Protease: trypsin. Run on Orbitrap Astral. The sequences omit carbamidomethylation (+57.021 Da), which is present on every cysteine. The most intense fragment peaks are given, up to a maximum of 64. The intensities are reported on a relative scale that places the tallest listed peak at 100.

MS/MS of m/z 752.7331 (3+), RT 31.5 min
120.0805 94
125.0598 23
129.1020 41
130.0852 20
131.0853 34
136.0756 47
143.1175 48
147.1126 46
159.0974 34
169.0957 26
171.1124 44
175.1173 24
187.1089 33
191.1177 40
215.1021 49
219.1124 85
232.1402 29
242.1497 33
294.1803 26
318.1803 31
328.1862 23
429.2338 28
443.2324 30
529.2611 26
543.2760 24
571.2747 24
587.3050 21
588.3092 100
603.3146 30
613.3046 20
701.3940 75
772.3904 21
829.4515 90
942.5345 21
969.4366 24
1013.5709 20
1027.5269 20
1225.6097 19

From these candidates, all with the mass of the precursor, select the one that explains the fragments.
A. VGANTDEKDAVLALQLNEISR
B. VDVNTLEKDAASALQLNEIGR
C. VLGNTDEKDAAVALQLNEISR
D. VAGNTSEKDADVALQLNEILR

B. Matched b and y ions: 2 for A, 10 for B, 1 for C and 3 for D.

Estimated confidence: confident, 99%
Interpreted peaks: [(175.1173, "y1"), (187.1089, "a2"), (215.1021, "b2"), (232.1402, "y2"), (529.2611, "b5"), (543.2760, "b10++"), (588.3092, "y5"), (613.3046, "b12-H2O++"), (701.3940, "y6"), (829.4515, "y7"), (942.5345, "y8"), (1013.5709, "y9"), (1225.6097, "b12-H2O")]